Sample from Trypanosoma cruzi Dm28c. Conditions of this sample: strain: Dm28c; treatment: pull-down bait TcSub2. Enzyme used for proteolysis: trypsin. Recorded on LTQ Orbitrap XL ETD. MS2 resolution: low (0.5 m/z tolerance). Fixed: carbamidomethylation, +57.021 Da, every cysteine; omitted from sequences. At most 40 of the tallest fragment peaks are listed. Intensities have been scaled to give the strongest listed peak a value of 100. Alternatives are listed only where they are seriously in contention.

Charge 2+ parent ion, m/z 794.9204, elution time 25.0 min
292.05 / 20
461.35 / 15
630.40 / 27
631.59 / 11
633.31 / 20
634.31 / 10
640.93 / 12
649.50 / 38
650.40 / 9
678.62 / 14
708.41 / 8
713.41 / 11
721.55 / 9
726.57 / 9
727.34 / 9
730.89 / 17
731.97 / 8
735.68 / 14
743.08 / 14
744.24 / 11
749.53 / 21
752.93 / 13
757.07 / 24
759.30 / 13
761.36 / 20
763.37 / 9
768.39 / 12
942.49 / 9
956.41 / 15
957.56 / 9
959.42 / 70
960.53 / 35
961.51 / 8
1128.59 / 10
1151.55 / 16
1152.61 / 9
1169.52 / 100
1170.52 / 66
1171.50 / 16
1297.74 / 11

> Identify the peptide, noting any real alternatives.
  YQKPIPNDGDKVSK (0.99)

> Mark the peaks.
461.35 y4 | 633.31 y6 | 959.42 y9 | 1169.52 y11 | 1297.74 y12 | 649.50 y12++ | 292.05 b2 | 630.40 b5 | 727.34 b6 | 956.41 b8 | 1128.59 b10 | 942.49 y9-NH3 | 1151.55 y11-H2O | 631.59 b5 M+1 | 634.31 y6 M+1 | 957.56 b8 M+1 | 960.53 y9 M+1 | 1152.61 y11-H2O M+1 | 1170.52 y11 M+1

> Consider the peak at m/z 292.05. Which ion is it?
The peak at m/z 292.05 is b2: the first 2 residues (YQ), charge 1+.

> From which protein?
RRM domain-containing protein (C4B63_8g41, A0A2V2VTT6), residues 205 to 218.

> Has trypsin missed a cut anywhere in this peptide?
The chain stayed uncut after K11, which makes 1.

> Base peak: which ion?
At m/z 1169.52 the ion is y11, which denotes the last 11 residues (PIPNDGDKVSK), charge 1+.